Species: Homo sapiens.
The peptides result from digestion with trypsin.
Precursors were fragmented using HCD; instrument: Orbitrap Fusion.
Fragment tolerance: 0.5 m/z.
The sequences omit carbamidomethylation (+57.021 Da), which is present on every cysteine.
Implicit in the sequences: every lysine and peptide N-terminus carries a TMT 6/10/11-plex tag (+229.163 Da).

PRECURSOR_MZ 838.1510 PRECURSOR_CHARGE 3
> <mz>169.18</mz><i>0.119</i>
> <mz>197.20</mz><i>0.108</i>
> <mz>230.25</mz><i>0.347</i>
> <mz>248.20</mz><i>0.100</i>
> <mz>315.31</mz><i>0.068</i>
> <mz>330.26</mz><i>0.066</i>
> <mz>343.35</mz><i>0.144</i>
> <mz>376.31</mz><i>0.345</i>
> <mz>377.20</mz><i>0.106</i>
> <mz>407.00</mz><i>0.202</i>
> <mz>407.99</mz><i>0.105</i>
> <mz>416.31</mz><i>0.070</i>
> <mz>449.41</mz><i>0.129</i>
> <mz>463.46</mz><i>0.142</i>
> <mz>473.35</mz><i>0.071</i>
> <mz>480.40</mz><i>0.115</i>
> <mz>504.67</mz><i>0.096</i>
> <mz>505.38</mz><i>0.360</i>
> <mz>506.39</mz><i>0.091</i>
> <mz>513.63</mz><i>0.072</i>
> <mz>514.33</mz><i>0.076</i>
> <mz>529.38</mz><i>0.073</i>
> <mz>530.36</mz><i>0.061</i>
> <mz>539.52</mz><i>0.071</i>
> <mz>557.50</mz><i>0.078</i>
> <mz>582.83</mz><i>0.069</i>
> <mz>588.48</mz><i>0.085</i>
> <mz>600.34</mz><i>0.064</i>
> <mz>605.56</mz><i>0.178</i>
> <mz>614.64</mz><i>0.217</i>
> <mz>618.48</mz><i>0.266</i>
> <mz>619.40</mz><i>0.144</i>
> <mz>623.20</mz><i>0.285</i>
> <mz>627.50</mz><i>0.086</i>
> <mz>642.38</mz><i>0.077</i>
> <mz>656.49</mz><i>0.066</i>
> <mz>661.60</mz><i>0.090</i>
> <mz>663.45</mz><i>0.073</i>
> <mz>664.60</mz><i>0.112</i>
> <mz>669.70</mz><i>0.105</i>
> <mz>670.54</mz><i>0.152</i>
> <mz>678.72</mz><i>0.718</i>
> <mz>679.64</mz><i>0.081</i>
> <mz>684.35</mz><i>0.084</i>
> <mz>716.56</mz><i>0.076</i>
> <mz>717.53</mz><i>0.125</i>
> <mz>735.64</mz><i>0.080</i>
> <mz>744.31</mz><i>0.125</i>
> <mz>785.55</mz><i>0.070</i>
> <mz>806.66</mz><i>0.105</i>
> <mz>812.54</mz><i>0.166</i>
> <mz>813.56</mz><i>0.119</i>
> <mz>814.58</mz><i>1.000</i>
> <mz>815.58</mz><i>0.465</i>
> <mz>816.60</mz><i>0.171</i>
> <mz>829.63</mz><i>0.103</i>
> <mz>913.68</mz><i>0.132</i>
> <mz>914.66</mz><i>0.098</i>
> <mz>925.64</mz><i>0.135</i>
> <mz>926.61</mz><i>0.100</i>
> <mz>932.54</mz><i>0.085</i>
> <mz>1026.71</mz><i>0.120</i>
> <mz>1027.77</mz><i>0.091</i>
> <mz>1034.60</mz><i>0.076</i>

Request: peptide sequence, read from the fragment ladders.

The precursor's neutral mass is 2511.431 Da, given m/z 838.1510 and charge 3+.

The y series goes from the C-terminus, and its starting value is water plus a proton (19.018):
y1 376.31: +357.29 = K(+229.16)
y2 505.38: +129.07 = E
y3 618.48: +113.10 = L/I
y4 717.53: +99.05 = V
y5 814.58: +97.05 = P
y6 913.68: +99.10 = V
y7 1026.71: +113.03 = L/I
End of the y ladder to MH+: 1485.73 = unidentified residues

b ladder, read from the N-terminal end, beginning with a proton (1.007):
b1 343.35: +342.34 = L/I with the terminal +229.16
b2 480.40: +137.05 = H
b3 627.50: +147.10 = F
b4 684.35: +56.85 = G
b5 812.54: +128.19 = Q
b6 925.64: +113.10 = L/I

Joining the ladders at b 925.64 and y 1026.71: 561.10 = unidentified residues

What the steps support is LHFGQL[gap 561.10]LVPVLEK; they leave the rest open. I and L are not distinguished.

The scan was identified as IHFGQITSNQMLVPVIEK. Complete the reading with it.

The gap of 561.10 is TSNQM, calculated 561.222.
Whole peptide: calculated 2511.429 Da, measured 2511.431.

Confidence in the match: 0.99
Ions assigned: 376.31: y1; 505.38: y2; 618.48: y3; 717.53: y4; 814.58: y5; 913.68: y6; 1026.71: y7; 343.35: b1; 480.40: b2; 627.50: b3; 684.35: b4; 812.54: b5; 407.00: b5^2; 925.64: b6; 463.46: b6^2; 557.50: b8^2; 614.64: b9^2; 678.72: b10^2; 785.55: y12-H2O^2; 605.56: b9-H2O^2; 315.31: a1; 656.49: a4; 744.31: y11^2 or b11^2; 377.20: y1 isotope; 506.39: y2 isotope; 619.40: y3 isotope; 815.58: y5 isotope; 914.66: y6 isotope; 926.61: b6 isotope; 1027.77: y7 isotope